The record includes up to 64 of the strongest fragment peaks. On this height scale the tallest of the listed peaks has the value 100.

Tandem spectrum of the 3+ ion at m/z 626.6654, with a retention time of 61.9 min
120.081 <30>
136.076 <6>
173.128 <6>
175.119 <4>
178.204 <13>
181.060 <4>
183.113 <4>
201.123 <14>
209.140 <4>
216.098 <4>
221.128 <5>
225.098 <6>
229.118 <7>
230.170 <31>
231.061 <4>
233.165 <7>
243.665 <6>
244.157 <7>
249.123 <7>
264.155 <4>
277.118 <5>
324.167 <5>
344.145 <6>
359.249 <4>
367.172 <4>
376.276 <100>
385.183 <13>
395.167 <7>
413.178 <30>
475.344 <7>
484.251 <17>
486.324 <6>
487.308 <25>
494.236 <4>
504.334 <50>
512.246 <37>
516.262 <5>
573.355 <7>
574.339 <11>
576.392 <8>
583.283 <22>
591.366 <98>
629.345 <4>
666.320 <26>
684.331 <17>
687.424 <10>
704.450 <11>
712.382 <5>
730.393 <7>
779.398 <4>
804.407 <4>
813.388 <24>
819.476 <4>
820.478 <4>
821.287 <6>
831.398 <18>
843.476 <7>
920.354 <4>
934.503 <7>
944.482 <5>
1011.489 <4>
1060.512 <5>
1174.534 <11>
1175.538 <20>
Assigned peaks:
376.276  y1
504.334  y2
591.366  y3
704.450  y4
819.476  y5
934.503  y6
413.178  b4
512.246  b5
583.283  b6
684.331  b7
831.398  b8
944.482  b9
1174.534  b11
359.249  y1-NH3
486.324  y2-H2O
487.308  y2-NH3
244.157  y2-NH3^2+
573.355  y3-H2O
574.339  y3-NH3
687.424  y4-NH3
395.167  b4-H2O
494.236  b5-H2O
666.320  b7-H2O
813.388  b8-H2O
385.183  a4
484.251  a5
173.128  int. LS-CO
183.113  int. LS-H2O
201.123  int. LS
216.098  int. SQ
221.128  int. TF-CO
225.098  int. SH
229.118  int. LD
231.061  int. DD
249.123  int. TF
324.167  int. SHV
344.145  int. LDD
120.081  immonium F
230.170  tag ion
What it could be:
* STSHVATFLDDLSQK[TMT6plex] (almost certain)
Intensity explained: 82% | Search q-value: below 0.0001 | Order not shown by the fragments: S1-H4

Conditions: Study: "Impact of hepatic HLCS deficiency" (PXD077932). The sample was sourced from Mus musculus. The sample: run type: fraction series; material: liver; genotype: Hlcs floxed; time: 24 h fasted; tmt mix: eGFP-injected control and iCre-injected Hlcs liver knockout; fraction: 13. Digestion protease: trypsin. Acquired on Orbitrap Fusion Lumos with HCD.